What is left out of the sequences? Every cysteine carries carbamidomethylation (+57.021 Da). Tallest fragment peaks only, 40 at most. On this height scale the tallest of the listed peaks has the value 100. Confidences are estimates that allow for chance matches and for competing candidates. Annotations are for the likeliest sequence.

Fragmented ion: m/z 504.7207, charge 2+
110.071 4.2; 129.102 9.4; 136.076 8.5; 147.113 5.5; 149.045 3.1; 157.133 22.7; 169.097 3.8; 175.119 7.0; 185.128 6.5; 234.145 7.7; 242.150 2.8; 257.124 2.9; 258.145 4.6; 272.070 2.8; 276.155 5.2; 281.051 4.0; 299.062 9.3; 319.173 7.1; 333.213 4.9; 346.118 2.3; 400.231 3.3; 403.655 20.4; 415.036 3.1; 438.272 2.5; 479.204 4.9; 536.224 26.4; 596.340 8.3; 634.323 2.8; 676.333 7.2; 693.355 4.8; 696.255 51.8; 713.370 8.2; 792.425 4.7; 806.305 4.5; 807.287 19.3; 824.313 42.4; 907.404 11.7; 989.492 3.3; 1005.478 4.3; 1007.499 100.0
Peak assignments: y1 +R at 175.119, y3 +GS at 319.173, y4 +C at 479.204, y5 +G at 536.224, y6 +C at 696.255, y7 +Q at 824.313, b2 +AL at 185.128, y7-H2O at 806.305, y7-NH3 at 807.287, y7-H2O^2 at 403.655, a2 at 157.133, internal LQ at 242.150, internal QCG at 346.118
Best hit: ALQCGCGSR - near certain, 99%
Mods: only the fixed ones
Molecular formula: C37H65N15O14S2
Calculated mass: 1007.4277 Da
Share of listed intensity explained: 48%
Bonds covered: 6 of 8
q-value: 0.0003
Neutral mass: 1007.427 Da

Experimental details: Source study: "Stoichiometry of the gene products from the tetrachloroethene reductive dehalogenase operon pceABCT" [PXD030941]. Protein cleavage by trypsin. Instrument | Orbitrap Exploris 480.